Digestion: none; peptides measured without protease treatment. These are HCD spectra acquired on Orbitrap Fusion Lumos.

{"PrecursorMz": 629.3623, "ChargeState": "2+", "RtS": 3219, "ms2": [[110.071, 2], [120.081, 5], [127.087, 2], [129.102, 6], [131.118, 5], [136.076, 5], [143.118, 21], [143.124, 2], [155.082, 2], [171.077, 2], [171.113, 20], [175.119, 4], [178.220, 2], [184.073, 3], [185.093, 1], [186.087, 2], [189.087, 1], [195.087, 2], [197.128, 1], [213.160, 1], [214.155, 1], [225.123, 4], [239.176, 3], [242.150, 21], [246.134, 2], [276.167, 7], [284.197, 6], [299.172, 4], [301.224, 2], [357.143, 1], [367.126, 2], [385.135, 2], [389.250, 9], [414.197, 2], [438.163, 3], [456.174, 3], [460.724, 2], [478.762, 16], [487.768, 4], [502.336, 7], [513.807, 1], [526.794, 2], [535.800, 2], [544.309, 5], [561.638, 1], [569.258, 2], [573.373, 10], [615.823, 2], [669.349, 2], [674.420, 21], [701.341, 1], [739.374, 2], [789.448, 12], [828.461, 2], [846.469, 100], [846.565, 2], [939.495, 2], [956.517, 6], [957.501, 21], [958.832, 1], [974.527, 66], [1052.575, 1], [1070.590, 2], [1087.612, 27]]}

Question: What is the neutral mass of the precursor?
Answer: The expression (m/z − 1.00728) × 2 evaluates to 1256.710 Da.

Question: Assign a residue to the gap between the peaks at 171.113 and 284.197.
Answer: The separation is 113.084, consistent with leucine or isoleucine (L/I) at residue mass 113.084.

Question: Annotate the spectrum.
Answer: 175.119: y1+, 276.167: y2+, 389.250: y3+, 502.336: y4+, 573.373: y5+, 674.420: y6+, 789.448: y7+, 846.469: y8+, 974.527: y9+, 487.768: y9++, 1087.612: y10+, 544.309: y10++, 171.113: b2+, 284.197: b3+, 828.461: y8-H2O+, 956.517: y9-H2O+, 957.501: y9-NH3+, 478.762: y9-H2O++, 1070.590: y10-NH3+, 535.800: y10-NH3++, 143.118: a2+, 186.087: int QG, 213.160: int VI, 214.155: int IQ-CO, 242.150: int IQ, 299.172: int IQG, 414.197: int IQGD

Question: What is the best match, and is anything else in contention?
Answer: AVIQGDTALITR, 99%

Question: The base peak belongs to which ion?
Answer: m/z 846.469 is y8+: the last 8 residues (GDTALITR), charge 1+.

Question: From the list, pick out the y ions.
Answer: y1, y2, y3, y4, y5, y6, y7, y8, y9 and y10.

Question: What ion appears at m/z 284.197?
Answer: m/z: 284.197 | Ion: b3+ | Description: the first 3 residues (AVI), charge 1+